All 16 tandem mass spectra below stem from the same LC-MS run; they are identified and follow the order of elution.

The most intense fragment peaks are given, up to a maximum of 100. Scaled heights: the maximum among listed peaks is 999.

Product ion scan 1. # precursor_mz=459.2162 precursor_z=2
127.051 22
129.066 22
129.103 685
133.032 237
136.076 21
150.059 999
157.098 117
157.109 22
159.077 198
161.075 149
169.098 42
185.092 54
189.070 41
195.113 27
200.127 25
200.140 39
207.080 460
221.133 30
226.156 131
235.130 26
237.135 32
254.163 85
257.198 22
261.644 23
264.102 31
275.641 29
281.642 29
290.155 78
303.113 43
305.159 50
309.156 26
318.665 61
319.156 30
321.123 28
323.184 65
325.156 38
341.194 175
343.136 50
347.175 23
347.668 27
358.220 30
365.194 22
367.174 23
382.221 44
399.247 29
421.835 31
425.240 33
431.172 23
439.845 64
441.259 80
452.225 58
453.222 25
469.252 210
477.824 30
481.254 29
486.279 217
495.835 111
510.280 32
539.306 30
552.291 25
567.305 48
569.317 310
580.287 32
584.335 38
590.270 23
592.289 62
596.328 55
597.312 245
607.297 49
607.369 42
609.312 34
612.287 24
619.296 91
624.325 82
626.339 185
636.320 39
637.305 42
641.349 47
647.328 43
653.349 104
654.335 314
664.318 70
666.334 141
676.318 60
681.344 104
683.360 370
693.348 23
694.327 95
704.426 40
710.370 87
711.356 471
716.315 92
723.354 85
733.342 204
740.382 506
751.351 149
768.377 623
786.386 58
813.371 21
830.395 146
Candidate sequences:
  SPRQQGGGM: almost certain, 99%
From protein: AT-rich interactive domain-containing protein 1B (ARID1B, Q8NFD5)
Identified fragments:
- y1, 150.059
- a2, 157.098
- b2, 185.092
- y2-H2O, 189.070
- y2, 207.080
- b4++, 235.130
- internal-PR, 254.163
- y3, 264.102
- b5-H2O++, 290.155
- y4-H2O, 303.113
- b6-H2O++, 318.665
- b6-NH3++, 319.156
- y4, 321.123
- b3-H2O, 323.184
- b3, 341.194
- b7-H2O++, 347.175
- b7-NH3++, 347.668
- y7++, 367.174
- internal-PRQ, 382.221
- a4, 441.259
- b4-NH3, 452.225
- b4, 469.252
- internal-PRQQ, 510.280
- internal-PRQQG, 567.305
- a5, 569.317
- b5-NH3, 580.287
- b5, 597.312
- internal-PRQQGG, 624.325
- a6, 626.339
- b6-H2O, 636.320
- b6-NH3, 637.305
- b6, 654.335
- a7, 683.360
- b7-H2O, 693.348
- b7-NH3, 694.327
- b7, 711.356
- y7-NH3, 716.315
- y7, 733.342
- a8, 740.382
- b8-NH3, 751.351
- b8, 768.377
- y8-NH3, 813.371
- y8, 830.395

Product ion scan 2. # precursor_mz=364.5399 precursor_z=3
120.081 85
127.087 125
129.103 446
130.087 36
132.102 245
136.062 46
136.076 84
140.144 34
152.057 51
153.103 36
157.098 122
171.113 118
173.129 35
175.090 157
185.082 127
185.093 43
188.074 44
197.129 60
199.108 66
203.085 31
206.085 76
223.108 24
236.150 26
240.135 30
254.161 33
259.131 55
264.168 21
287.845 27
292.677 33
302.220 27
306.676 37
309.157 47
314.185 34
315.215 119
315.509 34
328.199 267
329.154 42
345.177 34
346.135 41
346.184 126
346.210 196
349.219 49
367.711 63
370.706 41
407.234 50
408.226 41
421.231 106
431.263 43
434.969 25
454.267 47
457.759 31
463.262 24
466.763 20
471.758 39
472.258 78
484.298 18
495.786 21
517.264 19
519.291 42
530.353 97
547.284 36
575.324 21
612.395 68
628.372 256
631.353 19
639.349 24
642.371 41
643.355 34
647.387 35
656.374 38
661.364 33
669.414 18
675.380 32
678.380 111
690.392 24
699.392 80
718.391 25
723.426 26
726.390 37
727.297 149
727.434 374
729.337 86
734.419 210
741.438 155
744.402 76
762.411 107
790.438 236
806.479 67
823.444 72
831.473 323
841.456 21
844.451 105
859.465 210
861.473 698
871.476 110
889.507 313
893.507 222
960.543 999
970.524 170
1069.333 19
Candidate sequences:
  TPSKTRTSTL: highly likely, 90%
From protein: Mucin-5B (MUC5B, Q9HC84)
Identified fragments:
- y1, 132.102
- a2, 171.113
- b2, 199.108
- y4, 421.231
- b9-H2O++, 471.758
- y9++, 495.786
- y6, 678.380
- y7, 806.479
- a8, 831.473
- b8-H2O, 841.456
- b8, 859.465
- y8, 893.507

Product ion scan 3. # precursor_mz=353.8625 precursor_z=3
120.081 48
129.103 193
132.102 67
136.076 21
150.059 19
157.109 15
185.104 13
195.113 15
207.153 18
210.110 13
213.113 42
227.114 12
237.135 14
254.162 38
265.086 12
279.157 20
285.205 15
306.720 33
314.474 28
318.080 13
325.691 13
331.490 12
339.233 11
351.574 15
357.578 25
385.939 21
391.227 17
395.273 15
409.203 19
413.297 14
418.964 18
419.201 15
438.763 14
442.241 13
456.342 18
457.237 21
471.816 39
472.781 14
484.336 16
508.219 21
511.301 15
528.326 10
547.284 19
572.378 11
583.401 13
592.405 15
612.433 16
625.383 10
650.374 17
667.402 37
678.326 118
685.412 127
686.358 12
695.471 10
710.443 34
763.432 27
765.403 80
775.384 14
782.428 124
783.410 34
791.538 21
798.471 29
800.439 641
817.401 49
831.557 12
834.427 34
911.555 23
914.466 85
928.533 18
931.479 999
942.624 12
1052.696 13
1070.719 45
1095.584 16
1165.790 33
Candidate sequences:
  KPRGLSRDM: almost certain, 99%
From protein: Multivesicular body subunit 12A (MVB12A, Q96EY5)
Identified fragments:
- y1, 150.059
- y2, 265.086
- y7-NH3++, 409.203
- y8-H2O++, 457.237
- y4, 508.219
- internal-PRGLS, 511.301
- internal-PRGLSR, 667.402
- y6, 678.326
- y7-NH3, 817.401
- y7, 834.427
- y8, 931.479

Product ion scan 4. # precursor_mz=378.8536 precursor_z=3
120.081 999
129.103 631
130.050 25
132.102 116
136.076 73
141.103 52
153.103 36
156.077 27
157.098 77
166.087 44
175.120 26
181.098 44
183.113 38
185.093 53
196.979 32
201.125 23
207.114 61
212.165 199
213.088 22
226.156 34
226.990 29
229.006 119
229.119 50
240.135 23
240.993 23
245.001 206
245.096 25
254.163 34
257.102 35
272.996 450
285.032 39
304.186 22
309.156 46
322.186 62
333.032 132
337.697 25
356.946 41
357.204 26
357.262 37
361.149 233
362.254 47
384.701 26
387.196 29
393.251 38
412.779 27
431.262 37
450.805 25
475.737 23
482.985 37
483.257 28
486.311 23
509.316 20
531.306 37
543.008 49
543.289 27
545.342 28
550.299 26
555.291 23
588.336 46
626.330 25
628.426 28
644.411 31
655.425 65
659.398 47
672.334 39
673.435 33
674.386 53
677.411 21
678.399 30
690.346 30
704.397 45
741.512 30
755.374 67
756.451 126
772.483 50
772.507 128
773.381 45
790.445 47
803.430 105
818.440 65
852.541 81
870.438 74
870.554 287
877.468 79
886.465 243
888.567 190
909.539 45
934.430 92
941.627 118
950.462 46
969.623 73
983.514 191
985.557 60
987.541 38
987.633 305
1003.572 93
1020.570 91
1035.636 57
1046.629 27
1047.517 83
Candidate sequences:
  SPM(+15.99)EEREKL: highly likely, 90%
From protein: Intraflagellar transport protein 74 homolog (IFT74, Q96LB3)
Identified fragments:
- y1, 132.102
- a2, 157.098
- b2, 185.093
- y5++, 337.697
- y7++, 475.737
- y4, 545.342
- y5, 674.386
- y6, 803.430
- y7-CH4SO, 886.465
- y7, 950.462
- y8-CH4SO, 983.514
- y8, 1047.517

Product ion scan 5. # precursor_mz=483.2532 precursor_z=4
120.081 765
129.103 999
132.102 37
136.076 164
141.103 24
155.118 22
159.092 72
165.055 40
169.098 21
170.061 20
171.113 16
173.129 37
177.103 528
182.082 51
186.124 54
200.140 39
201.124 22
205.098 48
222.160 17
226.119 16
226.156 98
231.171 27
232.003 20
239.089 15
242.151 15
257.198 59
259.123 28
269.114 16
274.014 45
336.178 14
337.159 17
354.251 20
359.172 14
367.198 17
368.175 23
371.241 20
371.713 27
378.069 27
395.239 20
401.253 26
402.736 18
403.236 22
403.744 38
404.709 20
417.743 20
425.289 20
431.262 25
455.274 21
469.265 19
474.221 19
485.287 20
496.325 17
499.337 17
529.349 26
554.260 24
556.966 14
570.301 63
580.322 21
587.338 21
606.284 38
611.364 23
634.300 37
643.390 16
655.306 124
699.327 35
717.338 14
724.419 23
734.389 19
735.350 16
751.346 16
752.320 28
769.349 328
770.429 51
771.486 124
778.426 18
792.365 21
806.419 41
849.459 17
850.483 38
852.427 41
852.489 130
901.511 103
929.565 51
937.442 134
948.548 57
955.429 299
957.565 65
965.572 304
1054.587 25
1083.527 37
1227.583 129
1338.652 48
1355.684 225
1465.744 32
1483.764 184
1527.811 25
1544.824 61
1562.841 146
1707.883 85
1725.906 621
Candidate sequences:
  GFGGKKKGSKWNTRESY: almost certain, 99%
From protein: Probable rRNA-processing protein EBP2 (EBNA1BP2, Q99848)
Identified fragments:
- imm. F, 120.081
- imm. Y, 136.076
- imm. W, 159.092
- a2, 177.103
- y1, 182.082
- internal-GK, 186.124
- b2, 205.098
- internal-KK, 257.198
- y2, 269.114
- internal-GGKK, 371.241
- internal-KKGS, 401.253
- y4, 554.260
- y14+++, 556.966
- y5, 655.306
- y6-H2O, 751.346
- y6-NH3, 752.320
- y6, 769.349
- y7, 955.429
- b10-H2O, 957.565
- y8, 1083.527
- y10, 1227.583
- y11-NH3, 1338.652
- y11, 1355.684
- y12-H2O, 1465.744
- y12, 1483.764
- y15-H2O, 1707.883
- y15, 1725.906

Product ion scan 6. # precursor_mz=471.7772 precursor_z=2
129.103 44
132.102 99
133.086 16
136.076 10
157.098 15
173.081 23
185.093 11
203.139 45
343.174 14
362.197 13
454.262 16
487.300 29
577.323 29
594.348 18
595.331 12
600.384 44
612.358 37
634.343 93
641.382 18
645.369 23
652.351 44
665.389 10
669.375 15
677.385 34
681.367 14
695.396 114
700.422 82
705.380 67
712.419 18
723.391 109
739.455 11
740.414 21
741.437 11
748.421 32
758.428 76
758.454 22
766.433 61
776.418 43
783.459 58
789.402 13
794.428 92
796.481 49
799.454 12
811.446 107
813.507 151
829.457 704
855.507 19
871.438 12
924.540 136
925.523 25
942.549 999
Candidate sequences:
  EGRIRGAAL: almost certain, 99%
Identified fragments:
- y1, 132.102
- y2, 203.139
- b3, 343.174
- b7-NH3++, 362.197
- y5, 487.300
- b5-H2O, 594.348
- b5-NH3, 595.331
- y6, 600.384
- b5, 612.358
- a6, 641.382
- b6-NH3, 652.351
- b6, 669.375
- a7, 712.419
- b7-NH3, 723.391
- y7-NH3, 739.455
- b7, 740.414
- b8-NH3, 794.428
- y8-NH3, 796.481
- y8, 813.507
- p, 942.549

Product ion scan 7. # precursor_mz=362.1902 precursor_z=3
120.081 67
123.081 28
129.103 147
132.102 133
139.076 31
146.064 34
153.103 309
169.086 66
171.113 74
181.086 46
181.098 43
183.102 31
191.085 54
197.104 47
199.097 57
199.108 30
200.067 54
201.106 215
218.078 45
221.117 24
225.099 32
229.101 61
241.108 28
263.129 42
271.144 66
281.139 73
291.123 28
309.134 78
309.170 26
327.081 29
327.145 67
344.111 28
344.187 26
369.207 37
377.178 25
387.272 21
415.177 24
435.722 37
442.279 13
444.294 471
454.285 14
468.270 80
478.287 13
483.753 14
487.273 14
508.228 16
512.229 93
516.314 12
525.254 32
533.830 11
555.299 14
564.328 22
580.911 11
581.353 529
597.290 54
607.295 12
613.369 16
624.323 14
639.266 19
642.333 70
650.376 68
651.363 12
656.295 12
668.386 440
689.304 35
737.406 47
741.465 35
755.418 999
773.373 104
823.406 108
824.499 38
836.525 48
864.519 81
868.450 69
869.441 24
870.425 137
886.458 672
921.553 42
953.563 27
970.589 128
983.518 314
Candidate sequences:
  TPMSSHGRVL: almost certain, 99%
From protein: E3 ubiquitin-protein ligase AMFR (AMFR, Q9UKV5)
Identified fragments:
- y1, 132.102
- a2, 171.113
- b2-H2O, 181.098
- internal-SH-CO, 197.104
- b2, 199.108
- internal-PM-CO, 201.106
- internal-SH, 225.099
- internal-PM, 229.101
- y7-H2O++, 369.207
- y3, 387.272
- y4, 444.294
- y5-NH3, 564.328
- y5, 581.353
- y6-H2O, 650.376
- y6-NH3, 651.363
- y6, 668.386
- y7-H2O, 737.406
- y7, 755.418
- y8-H2O, 868.450
- y8, 886.458
- y9, 983.518

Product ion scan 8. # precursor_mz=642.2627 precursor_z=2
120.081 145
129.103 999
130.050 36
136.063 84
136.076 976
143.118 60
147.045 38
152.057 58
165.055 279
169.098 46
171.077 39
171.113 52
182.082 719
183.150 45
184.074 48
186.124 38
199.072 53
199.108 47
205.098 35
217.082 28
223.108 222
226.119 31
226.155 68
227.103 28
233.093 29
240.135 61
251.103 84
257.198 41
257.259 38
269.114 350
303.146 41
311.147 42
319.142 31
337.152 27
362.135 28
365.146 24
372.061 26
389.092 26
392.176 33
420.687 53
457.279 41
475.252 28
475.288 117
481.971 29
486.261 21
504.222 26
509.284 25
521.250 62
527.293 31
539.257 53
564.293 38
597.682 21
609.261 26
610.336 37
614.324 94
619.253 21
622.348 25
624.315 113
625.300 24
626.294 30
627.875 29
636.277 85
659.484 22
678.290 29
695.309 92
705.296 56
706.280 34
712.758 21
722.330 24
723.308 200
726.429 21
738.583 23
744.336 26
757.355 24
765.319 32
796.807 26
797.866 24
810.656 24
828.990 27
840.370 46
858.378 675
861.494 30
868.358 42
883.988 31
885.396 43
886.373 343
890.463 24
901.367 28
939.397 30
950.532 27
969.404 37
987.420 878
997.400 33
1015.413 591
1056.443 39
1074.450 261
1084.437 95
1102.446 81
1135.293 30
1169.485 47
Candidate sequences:
  GGSYRDSYESY: almost certain, 99%
Identified fragments:
- imm. Y, 136.076
- y1, 182.082
- b3-H2O, 184.074
- y2-H2O, 251.103
- y2, 269.114
- a4, 337.152
- b4, 365.146
- b5-NH3, 504.222
- b5, 521.250
- b6-NH3, 619.253
- b6, 636.277
- a7, 695.309
- b7-H2O, 705.296
- b7-NH3, 706.280
- b7, 723.308
- a8, 858.378
- b8-H2O, 868.358
- b8, 886.373
- y7-H2O, 901.367
- a9, 987.420
- b9-H2O, 997.400
- b9, 1015.413
- a10, 1074.450
- b10-H2O, 1084.437
- b10, 1102.446
- y9, 1169.485

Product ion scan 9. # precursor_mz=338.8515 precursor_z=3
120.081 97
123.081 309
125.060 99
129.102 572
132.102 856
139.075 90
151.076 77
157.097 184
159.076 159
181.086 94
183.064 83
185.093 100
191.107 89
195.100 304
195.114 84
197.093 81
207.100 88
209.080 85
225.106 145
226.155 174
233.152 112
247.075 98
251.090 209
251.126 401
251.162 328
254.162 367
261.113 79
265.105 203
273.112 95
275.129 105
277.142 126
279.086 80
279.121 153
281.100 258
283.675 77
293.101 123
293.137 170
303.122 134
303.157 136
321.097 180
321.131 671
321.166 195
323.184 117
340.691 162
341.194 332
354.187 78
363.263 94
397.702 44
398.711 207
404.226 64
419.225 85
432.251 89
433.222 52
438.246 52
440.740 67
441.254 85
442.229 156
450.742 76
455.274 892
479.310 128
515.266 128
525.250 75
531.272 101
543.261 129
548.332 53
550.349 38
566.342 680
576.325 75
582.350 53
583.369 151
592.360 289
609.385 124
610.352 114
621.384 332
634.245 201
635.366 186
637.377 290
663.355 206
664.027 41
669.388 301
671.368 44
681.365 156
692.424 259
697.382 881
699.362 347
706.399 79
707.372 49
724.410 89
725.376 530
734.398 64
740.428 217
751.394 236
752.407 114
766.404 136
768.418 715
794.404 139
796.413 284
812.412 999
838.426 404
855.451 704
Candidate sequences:
  SPRPKMDAI: almost certain, 99%
From protein: Heterochromatin protein 1-binding protein 3 (HP1BP3, Q5SSJ5)
Identified fragments:
- y1, 132.102
- a2, 157.097
- b2, 185.093
- b5++, 283.675
- b3-H2O, 323.184
- b3, 341.194
- b7-H2O++, 397.702
- b8-H2O++, 433.222
- b4, 438.246
- b8++, 442.229
- internal-PRPK, 479.310
- internal-PKMDA, 543.261
- b5-H2O, 548.332
- b5, 566.342
- internal-PRPKM, 610.352
- a6, 669.388
- b6, 697.382
- internal-PRPKMD, 725.376
- b7-H2O, 794.404
- b7, 812.412

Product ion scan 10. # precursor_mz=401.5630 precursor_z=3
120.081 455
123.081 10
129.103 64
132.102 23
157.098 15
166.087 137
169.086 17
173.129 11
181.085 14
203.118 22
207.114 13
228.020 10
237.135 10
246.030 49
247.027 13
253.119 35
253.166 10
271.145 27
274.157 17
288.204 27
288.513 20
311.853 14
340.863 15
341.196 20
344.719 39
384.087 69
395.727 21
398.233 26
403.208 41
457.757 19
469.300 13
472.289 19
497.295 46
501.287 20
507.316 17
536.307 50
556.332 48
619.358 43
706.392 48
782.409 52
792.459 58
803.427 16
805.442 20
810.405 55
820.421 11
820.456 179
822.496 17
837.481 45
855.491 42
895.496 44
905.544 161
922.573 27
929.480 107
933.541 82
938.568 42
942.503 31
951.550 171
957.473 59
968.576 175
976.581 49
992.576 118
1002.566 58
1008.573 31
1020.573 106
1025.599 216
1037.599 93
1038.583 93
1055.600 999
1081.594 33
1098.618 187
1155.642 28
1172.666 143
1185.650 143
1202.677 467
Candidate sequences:
  SPRRSPRISF: almost certain, 99%
From protein: Sororin (CDCA5, Q96FF9)
Identified fragments:
- imm. F, 120.081
- a2, 157.098
- y1, 166.087
- y2, 253.119
- b3, 341.196
- a4, 469.300
- b4, 497.295
- y8-NH3++, 501.287
- y5, 619.358
- y6, 706.392
- b7-NH3, 820.456
- b7, 837.481
- b8-NH3, 933.541
- b9-NH3, 1020.573
- b9, 1037.599
- y9-NH3, 1098.618
- p, 1202.677

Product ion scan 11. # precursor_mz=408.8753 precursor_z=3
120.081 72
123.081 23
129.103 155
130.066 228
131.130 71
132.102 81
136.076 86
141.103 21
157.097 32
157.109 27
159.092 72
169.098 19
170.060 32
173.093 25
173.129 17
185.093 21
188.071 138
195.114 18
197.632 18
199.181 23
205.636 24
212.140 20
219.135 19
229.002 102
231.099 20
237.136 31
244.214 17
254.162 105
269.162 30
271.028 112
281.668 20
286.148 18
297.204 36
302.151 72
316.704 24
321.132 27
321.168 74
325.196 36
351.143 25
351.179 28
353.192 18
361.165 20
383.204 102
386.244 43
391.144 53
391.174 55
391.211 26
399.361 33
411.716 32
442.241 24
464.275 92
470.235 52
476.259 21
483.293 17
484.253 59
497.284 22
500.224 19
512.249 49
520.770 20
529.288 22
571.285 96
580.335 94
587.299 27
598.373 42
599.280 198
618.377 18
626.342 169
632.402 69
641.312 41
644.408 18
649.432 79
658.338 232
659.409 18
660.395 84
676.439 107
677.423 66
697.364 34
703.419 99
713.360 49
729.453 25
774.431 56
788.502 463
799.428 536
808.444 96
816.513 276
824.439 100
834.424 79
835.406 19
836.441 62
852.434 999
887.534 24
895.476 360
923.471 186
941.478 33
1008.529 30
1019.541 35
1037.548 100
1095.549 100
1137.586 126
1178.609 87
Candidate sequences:
  SPREEPRAPW: almost certain, 99%
Identified fragments:
- a2, 157.097
- imm. W, 159.092
- b2, 185.093
- y2, 302.151
- internal-PRA, 325.196
- internal-PRE, 383.204
- a4, 442.241
- b4, 470.235
- internal-PREE, 512.249
- y8++, 520.770
- y4, 529.288
- a5, 571.285
- b5, 599.280
- y5, 626.342
- a7, 824.439
- b7-H2O, 834.424
- b7-NH3, 835.406
- b7, 852.434
- a8, 895.476
- b8, 923.471
- y9, 1137.586

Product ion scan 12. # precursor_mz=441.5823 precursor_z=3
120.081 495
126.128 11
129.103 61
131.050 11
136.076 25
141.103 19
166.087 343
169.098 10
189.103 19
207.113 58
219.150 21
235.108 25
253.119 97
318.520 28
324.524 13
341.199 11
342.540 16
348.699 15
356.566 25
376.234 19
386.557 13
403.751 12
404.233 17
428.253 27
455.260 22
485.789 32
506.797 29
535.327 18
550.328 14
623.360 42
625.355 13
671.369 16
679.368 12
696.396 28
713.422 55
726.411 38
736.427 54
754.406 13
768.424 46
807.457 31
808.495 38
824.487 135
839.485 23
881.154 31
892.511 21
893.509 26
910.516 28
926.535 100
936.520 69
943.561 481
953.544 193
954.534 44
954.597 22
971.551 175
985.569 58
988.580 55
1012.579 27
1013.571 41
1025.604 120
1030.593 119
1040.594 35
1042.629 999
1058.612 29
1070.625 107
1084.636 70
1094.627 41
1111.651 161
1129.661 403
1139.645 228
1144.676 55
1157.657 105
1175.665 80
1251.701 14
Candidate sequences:
  APNRRTKFVSF: almost certain, 99%
From protein: Ephexin-1 (NGEF, Q8N5V2)
Identified fragments:
- imm. F, 120.081
- a2, 141.103
- y1, 166.087
- b2, 169.098
- y2-H2O, 235.108
- y2, 253.119
- b6++, 348.699
- b7-NH3++, 404.233
- internal-PNRRT, 625.355
- b6-NH3, 679.368
- b6, 696.396
- b7-NH3, 807.457
- b7, 824.487
- a8, 943.561
- b8-H2O, 953.544
- b8-NH3, 954.534
- b8, 971.551
- y8, 1040.594
- a9, 1042.629
- b9, 1070.625
- a10, 1129.661
- b10-H2O, 1139.645
- b10, 1157.657
- y10, 1251.701

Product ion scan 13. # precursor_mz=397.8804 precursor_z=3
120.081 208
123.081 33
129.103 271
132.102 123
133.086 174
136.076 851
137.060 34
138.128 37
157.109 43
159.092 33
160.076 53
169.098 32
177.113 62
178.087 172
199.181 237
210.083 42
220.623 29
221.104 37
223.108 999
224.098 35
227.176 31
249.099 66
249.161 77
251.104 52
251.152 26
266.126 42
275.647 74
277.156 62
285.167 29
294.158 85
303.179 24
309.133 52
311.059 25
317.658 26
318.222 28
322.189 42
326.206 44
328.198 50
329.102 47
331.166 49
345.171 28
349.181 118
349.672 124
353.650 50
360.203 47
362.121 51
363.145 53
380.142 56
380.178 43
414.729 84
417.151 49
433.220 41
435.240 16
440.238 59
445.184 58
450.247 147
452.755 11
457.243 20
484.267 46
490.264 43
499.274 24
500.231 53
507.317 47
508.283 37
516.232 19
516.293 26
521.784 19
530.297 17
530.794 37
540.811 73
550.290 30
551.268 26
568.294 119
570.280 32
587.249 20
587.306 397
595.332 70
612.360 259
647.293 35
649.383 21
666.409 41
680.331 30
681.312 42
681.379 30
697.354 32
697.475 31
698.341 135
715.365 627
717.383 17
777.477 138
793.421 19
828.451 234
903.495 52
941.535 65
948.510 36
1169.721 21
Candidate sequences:
  SYLIQHQRF: almost certain, 99%
From protein: Endothelial zinc finger protein induced by tumor necrosis factor alpha (ZNF71, Q9NQZ8)
Identified fragments:
- imm. F, 120.081
- imm. Y, 136.076
- internal-LI-CO, 199.181
- a2, 223.108
- internal-LI, 227.176
- internal-YL-CO, 249.161
- b2, 251.104
- internal-QH, 266.126
- internal-YL, 277.156
- internal-QR, 285.167
- y4++, 294.158
- y2, 322.189
- y5-NH3++, 349.672
- y6++, 414.729
- y3-NH3, 433.220
- y3, 450.247
- internal-QHQR, 550.290
- y4-NH3, 570.280
- y4, 587.306
- y5-NH3, 698.341
- y5, 715.365
- y6, 828.451
- y7, 941.535

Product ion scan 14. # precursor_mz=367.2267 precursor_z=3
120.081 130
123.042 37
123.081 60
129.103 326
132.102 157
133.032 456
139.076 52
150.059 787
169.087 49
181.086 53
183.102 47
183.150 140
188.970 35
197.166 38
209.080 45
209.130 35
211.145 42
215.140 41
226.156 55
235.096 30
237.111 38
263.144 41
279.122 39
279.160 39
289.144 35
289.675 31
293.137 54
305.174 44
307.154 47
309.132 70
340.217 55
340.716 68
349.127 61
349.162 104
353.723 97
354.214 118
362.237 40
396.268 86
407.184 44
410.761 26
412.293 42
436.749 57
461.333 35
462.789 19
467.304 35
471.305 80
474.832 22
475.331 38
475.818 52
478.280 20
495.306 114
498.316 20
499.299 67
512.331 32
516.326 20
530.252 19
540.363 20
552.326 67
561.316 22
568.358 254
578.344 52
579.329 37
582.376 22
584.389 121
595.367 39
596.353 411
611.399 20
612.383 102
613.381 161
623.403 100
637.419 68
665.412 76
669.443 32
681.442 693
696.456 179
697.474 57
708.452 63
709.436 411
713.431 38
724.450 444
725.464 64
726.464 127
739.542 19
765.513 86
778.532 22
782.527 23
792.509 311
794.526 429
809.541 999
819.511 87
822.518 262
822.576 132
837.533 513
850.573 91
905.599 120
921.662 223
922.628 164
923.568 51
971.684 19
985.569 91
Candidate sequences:
  KPIQRTILM: almost certain, 99%
From protein: Elongation factor 2 (EEF2, P13639)
Identified fragments:
- y1, 150.059
- b2-NH3, 209.130
- b2, 226.156
- y2, 263.144
- b6-H2O++, 353.723
- b6-NH3++, 354.214
- b7-NH3++, 410.761
- b4, 467.304
- b8++, 475.818
- internal-PIQR, 495.306
- internal-IQRT, 499.299
- internal-PIQRT, 596.353
- b5, 623.403
- a6, 696.456
- internal-PIQRTI, 709.436
- b6, 724.450
- a7, 809.541
- b7, 837.533

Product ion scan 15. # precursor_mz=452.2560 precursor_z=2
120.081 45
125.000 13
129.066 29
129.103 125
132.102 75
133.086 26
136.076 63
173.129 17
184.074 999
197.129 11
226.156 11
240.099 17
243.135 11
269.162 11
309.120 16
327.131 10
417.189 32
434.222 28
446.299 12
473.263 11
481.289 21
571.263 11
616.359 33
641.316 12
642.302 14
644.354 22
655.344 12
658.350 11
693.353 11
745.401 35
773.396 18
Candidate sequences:
  QPHAPGALL: highly likely, 90%
From protein: L-fucose kinase (FCSK, Q8N0W3)
Identified fragments:
- y1, 132.102
- b4-NH3, 417.189
- b4, 434.222
- b6-NH3, 571.263
- b7-H2O, 641.316
- b7-NH3, 642.302

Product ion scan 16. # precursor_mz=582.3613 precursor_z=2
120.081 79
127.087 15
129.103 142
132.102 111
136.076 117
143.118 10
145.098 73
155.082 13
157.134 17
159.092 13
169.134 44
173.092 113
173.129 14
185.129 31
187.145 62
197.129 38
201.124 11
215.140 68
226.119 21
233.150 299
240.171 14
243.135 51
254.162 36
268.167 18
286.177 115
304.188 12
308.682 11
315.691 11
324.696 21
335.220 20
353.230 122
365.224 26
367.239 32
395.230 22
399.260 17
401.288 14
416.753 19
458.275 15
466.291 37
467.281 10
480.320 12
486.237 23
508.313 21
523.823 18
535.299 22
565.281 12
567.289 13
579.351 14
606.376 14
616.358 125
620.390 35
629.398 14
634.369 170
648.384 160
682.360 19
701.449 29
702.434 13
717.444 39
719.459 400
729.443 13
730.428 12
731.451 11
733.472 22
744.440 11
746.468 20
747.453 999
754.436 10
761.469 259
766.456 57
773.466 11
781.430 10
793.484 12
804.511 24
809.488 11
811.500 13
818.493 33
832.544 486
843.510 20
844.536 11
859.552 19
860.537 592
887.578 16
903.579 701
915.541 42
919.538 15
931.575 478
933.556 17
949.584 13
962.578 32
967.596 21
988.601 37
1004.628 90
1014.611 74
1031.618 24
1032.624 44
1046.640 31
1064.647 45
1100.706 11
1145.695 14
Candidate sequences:
  VPRPPSLLATL: almost certain, 99%
From protein: Disco-interacting protein 2 homolog A (DIP2A, Q14689)
Identified fragments:
- y1, 132.102
- internal-AT-CO, 145.098
- internal-AT-H2O, 155.082
- internal-LA-CO, 157.134
- a2, 169.134
- internal-AT, 173.092
- internal-SL-CO, 173.129
- internal-LA, 185.129
- b2, 197.129
- internal-SL, 201.124
- y2-H2O, 215.140
- y2, 233.150
- internal-PR, 254.162
- y3-H2O, 286.177
- y3, 304.188
- b6-H2O++, 308.682
- b3-H2O, 335.220
- b3, 353.230
- b7-H2O++, 365.224
- internal-PPSL, 395.230
- y4-H2O, 399.260
- b9++, 466.291
- internal-PPSLL, 508.313
- y10-H2O++, 523.823
- internal-PRPPS, 535.299
- internal-PPSLLA, 579.351
- a6, 606.376
- b6-H2O, 616.358
- b6, 634.369
- internal-PRPPSL, 648.384
- a7, 719.459
- b7-H2O, 729.443
- b7-NH3, 730.428
- b7, 747.453
- y8-H2O, 793.484
- y8, 811.500
- a8, 832.544
- b8-NH3, 843.510
- b8, 860.537
- a9, 903.579
- b9, 931.575
- y9-H2O, 949.584
- y9, 967.596
- a10, 1004.628
- b10-H2O, 1014.611
- b10, 1032.624
- y10-H2O, 1046.640
- y10, 1064.647

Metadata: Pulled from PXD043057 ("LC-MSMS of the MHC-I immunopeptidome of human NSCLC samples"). In terms of species, the sample is from Homo sapiens. Proteogenomic study of the MHC class I immunopeptidome of primary non-small cell lung cancer tumors, using sample-specific RNA-seq databases to identify MHC I-associated peptides and classify them as mutated or unmutated tumor antigens. All runs are tumor samples from individual patients, some injected twice, with no treatment or control groups. Recorded for this sample: material: lung tumor tissue; clinical group: non-small cell lung carcinoma; extract: MHC class I immunoprecipitation (W6/32), eluted peptides. Proteolytic digestion was not part of the sample preparation. MS instrument: orbitrap.